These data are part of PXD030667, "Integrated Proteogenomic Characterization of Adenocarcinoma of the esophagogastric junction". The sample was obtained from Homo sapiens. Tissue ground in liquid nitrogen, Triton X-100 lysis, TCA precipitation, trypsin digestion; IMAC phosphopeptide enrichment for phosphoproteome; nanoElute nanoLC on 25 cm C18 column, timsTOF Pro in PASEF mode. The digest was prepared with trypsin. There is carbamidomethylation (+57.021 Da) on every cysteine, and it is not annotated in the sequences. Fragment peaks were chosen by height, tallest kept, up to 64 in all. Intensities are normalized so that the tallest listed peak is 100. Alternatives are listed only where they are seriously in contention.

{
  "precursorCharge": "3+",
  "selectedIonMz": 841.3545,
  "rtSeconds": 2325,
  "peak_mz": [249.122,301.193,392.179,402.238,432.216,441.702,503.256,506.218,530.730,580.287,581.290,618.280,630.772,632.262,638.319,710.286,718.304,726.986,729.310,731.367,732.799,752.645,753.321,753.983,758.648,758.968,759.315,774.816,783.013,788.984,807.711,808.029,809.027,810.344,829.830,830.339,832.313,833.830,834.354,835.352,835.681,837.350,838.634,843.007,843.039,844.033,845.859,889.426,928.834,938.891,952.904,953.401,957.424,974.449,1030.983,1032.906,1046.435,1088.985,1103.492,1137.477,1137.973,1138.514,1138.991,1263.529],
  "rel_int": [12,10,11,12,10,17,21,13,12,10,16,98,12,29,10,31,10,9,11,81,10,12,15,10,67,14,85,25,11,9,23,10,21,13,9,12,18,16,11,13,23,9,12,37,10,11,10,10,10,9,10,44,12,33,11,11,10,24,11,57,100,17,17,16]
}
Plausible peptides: {"TFPLAHS[+79.9663]PQAECEDQLDAQER": "near certain, 98%"}
Elemental formula: C102H157N30O41PS
Theoretical neutral mass: 2521.0581 Da
Intensity explained: 51%
Backbone bonds with an ion: 10 of 20
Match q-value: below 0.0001
Taxon: Homo sapiens
Peak annotations: 249.122 (b_2+) | 432.216 (y_3+) | 503.256 (y_4+) | 581.290 (b_11-H3PO4++) | 618.280 (y_5+) | 632.262 (y_10++) | 710.286 (b_12++) | 731.367 (y_6+) | 758.648 (y_19+++) | 774.816 (b_13++) | 832.313 (b_14++) | 834.354 (b_7+) | 835.352 (prec-H2O+++) | 835.681 (prec-NH3+++) | 952.904 (b_16++) | 957.424 (y_8-NH3+) | 974.449 (y_8+) | 1103.492 (y_9+) | 1137.477 (y_19++) | 1137.973 (y_19++ M+1) | 1263.529 (y_10+)